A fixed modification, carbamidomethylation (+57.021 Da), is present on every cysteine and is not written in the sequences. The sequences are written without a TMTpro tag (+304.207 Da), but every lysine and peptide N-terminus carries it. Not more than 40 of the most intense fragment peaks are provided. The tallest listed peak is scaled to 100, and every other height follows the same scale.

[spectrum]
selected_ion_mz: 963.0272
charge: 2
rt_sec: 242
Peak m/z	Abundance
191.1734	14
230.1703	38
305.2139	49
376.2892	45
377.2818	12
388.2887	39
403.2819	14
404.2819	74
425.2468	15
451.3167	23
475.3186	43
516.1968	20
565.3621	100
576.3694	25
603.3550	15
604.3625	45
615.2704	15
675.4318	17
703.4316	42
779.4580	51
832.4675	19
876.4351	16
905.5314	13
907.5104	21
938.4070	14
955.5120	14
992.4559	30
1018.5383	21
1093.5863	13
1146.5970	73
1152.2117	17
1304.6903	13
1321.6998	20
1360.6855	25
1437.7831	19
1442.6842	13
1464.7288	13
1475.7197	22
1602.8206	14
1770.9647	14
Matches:
1) VAEVEGEQVDNK (0.99)
Molecular formula: C70[13C]14H139N17[15N]4O29
Monoisotopic mass: 1924.0399 Da
Precursor mass error: -0.0 ppm
Bond coverage: 9 of 11
Organism: Homo sapiens
Peak annotations:
y(1) +K	451.32
y(2) +N	565.36
y(4) +VD	779.46
y(5) +Q	907.51
y(7) +GE	1093.59
y(9) +VE	1321.70
b(1) +V	404.28
b(2) +A	475.32
b(3) +E	604.36
b(4) +V	703.43
b(5) +E	832.47
b(7) +GE	1018.54
b(8) +Q	1146.60
b(10) +VD	1360.69
a(1)	376.29
a(3)	576.37
a(4)	675.43
cleaved tag	305.21

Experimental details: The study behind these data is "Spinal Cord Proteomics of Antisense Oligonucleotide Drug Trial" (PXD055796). Taxonomy: Homo sapiens. Sample details: run type: fraction series; material: spinal cord tissue; extract: high-pH reversed-phase peptide fraction; fraction: 43. The digesting enzyme was trypsin. Fragmentation was carried out by HCD, with Orbitrap Astral as the instrument.